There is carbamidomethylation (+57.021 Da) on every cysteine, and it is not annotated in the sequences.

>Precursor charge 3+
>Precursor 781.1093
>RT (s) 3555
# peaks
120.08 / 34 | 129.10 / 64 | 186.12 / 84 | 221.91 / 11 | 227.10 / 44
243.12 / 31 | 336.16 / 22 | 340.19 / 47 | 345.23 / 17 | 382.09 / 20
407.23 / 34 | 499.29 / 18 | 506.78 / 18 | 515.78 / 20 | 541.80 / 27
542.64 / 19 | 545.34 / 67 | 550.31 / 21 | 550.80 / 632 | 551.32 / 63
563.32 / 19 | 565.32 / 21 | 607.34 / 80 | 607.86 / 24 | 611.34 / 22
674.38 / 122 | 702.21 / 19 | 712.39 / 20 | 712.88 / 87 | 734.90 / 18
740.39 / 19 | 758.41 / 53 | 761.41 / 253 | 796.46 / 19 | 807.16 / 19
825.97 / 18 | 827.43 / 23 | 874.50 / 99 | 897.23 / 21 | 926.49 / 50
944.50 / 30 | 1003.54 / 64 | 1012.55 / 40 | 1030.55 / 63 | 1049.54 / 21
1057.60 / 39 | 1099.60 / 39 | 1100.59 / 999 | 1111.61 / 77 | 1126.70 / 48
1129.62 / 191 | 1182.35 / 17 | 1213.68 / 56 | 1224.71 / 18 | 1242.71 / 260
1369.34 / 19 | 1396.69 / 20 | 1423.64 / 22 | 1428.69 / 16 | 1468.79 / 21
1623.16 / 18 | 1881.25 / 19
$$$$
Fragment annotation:
120.08,imm(F)
186.12,b2
340.19,int LPE
345.23,y3
506.78,b10-H2O^2
515.78,b10^2
541.80,y10-NH3^2
545.34,y5
550.31,y10^2
565.32,b11^2
611.34,int PGELTL
734.90,b14^2
796.46,b8
825.97,b16-H2O^2
926.49,b9-NH3
1012.55,b10-H2O
1030.55,b10
1099.60,y10
1111.61,b11-H2O
1129.62,b11
1224.71,b12-H2O
1242.71,b12
1468.79,b14
Best candidate: GKPGELTLFSVLPELSQSLGLR - fairly high
Chemical formula: C106H177N27O32
Calculated monoisotopic mass: 2340.3053 Da
Share of listed intensity explained: 27%
Bond coverage: 8 of 21
Order not shown by the fragments: G1-K2, P3-L8, F9-S10, P13-E14, L15-Q17, S18-L19, G20-R22

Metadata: The sample: run type: standard. Ion dissociation was performed by HCD. The peptides are synthetic standards.